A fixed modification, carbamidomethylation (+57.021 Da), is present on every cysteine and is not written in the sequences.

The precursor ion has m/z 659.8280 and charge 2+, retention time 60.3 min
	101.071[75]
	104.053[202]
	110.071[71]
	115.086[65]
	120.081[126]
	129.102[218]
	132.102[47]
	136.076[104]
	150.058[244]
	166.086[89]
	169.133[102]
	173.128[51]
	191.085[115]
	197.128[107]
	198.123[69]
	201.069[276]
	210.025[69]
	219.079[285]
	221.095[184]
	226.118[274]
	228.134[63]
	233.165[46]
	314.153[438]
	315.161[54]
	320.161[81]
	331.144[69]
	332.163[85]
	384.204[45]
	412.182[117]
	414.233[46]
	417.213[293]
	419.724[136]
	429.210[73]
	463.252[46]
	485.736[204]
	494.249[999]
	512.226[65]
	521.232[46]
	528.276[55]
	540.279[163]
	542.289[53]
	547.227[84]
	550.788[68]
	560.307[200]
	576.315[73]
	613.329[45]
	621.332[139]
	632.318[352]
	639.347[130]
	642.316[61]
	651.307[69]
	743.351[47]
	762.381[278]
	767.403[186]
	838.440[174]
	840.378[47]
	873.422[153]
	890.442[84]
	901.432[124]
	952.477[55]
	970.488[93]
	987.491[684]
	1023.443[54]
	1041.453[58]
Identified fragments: 494.25 (y9++); 987.49 (y9+); 314.15 (b3-H2O+); 219.08 (b2+); 762.38 (y7+); 201.07 (b2-H2O+); 226.12 (int. PQ); 150.06 (y1+); 485.74 (y9-NH3++); 104.05 (imm M); 221.10 (y2+); 540.28 (int. PQGEK); 639.35 (int. PQGEKV); 412.18 (int. PQGE); 191.09 (a2+); 332.16 (b3+); 890.44 (y8+); 101.07 (imm Q); 576.32 (y5+); 198.12 (int. PQ-CO); 331.14 (y3-H2O+); 651.31 (parent-NH3++); 550.79 (y10++); 228.13 (int. VQ); 414.23 (int. GEKV)
Potential peptides:
1. MSLPQGEKVQAM: confident, 99%
Error: -0.5 ppm; Explained intensity: 57%; Backbone bonds with an ion: 7 of 11; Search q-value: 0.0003; Source protein: Glutamine synthetase (GLUL, P15104); Location: 18-29; Taxon: Homo sapiens; Measured neutral mass: 1317.641 Da; Order not fixed by the main ion series: M1-S2, G6-E7, K8-Q10

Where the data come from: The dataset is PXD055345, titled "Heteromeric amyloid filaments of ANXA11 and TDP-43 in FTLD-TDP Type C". Sample from Homo sapiens. Conditions of this sample: material: prefrontal cortex, sarkosyl-insoluble filament extract; clinical group: FTLD-TDP type C; extract: sarkosyl-insoluble, chymotrypsin digest; fraction: 2. Proteolysis was carried out with chymotrypsin. These are HCD spectra acquired on Q Exactive Plus.